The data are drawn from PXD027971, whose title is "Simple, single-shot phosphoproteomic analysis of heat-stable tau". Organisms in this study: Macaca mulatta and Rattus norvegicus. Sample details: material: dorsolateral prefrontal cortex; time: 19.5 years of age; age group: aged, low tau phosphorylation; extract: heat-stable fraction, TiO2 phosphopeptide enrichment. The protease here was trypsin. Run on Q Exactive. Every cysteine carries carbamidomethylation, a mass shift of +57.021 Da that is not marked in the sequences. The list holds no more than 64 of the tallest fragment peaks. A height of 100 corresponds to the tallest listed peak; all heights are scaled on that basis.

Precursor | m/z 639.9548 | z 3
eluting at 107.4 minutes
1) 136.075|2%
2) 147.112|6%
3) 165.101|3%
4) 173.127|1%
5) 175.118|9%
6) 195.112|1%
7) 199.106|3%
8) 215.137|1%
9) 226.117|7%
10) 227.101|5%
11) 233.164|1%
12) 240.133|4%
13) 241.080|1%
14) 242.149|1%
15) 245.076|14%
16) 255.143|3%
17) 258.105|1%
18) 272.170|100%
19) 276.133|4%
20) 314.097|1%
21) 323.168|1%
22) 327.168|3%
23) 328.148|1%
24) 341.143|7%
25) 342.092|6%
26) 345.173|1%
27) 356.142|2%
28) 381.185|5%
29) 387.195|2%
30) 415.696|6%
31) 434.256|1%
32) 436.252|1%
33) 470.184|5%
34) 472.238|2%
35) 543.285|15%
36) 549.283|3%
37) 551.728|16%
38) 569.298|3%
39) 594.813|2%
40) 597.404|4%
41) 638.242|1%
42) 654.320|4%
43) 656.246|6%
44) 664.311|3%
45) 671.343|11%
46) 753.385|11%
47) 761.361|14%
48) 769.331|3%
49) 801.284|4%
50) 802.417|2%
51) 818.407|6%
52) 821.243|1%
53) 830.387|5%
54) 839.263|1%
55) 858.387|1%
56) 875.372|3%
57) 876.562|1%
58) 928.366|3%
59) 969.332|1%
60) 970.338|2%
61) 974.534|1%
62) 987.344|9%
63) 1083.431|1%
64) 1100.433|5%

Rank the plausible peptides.
N[Deamidated]SEPQDEGELFQGVDPR
ID confidence: 95%
Next best: none found

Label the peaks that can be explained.
175.118: y1
199.106: internal EP-28
226.117: internal PQ
227.101: internal EP
245.076: internal DE
255.143: y2-17
272.170: y2
276.133: internal FQ
314.097: b3-18
327.168: y6-18(2+)
341.143: internal PQD
387.195: y3
470.184: internal EPQD
543.285: y5
654.320: y6-17
656.246: internal PQDEGE
671.343: y6
801.284: b7
818.407: y7
858.387: y15(2+)
969.332: b9-18
987.344: b9
1100.433: b10

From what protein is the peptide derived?
VGF nerve growth factor inducible (VGF, F6QHR1, Macaca mulatta), residues 64 to 80; the same sequence is also encoded elsewhere (other genes: 1).

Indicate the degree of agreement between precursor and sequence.
Theory gives m/z 639.9535; the error is then +2.0 ppm.

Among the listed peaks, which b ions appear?
b7, b9 and b10.

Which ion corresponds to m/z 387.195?
m/z 387.195: y3, the last 3 residues (DPR), charge 1+.